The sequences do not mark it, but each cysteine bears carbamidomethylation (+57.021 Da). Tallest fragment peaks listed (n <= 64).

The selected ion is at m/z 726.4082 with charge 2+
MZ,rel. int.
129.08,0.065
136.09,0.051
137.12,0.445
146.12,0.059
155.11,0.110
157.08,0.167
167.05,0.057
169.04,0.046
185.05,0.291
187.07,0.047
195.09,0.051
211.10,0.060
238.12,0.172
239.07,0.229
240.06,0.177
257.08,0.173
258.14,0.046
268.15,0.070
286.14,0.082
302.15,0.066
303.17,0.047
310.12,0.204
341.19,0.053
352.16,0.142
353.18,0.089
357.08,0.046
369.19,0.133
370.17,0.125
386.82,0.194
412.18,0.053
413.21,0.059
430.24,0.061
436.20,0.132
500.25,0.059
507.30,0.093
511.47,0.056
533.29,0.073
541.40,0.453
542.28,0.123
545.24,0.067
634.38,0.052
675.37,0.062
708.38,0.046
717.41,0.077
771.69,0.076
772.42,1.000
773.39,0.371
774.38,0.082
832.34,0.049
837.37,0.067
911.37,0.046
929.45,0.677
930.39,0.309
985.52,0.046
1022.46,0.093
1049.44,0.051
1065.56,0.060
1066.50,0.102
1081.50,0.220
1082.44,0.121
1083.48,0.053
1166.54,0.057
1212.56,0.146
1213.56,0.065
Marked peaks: 929.45: y8 | 137.12: y1-H2O | 930.39: y8 isotope | 185.05: b2 | 157.08: a2 | 369.19: b4-H2O | 155.11: y1 | 1022.46: b10 | 286.14: b3 | 717.41: p-H2O²⁺ | 533.29: y9²⁺ | 268.15: b3-H2O | 545.24: y4 | 302.15: y2 | 430.24: y3 | 1065.56: y9 | 413.21: y3-NH3 | 167.05: b2-H2O | 1166.54: y10 | 412.18: y3-H2O | 634.38: y11²⁺ | 832.34: y7 | 911.37: y8-H2O
Putative IDs:
  ALTTK[Label:13C(6)15N(2)]PSSLDQFK[Label:13C(6)15N(2)] - 99%
Modifications: a heavy SILAC label on K5 and a heavy SILAC label on K13
Formula: C52[13C]12H106N12[15N]4O21
Share of listed intensity explained: 36%
Backbone bonds with an ion: 9 of 12
Source protein: Engulfment and cell motility protein 1 (ELMO1, Q92556)
Residues the ladder does not order: A1-L2, S7-L9

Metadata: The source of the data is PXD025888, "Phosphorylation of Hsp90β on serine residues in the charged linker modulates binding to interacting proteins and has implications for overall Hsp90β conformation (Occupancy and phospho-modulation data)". The specimen is from Homo sapiens. Measured on Orbitrap Fusion. Fragment tolerance: 0.5 m/z.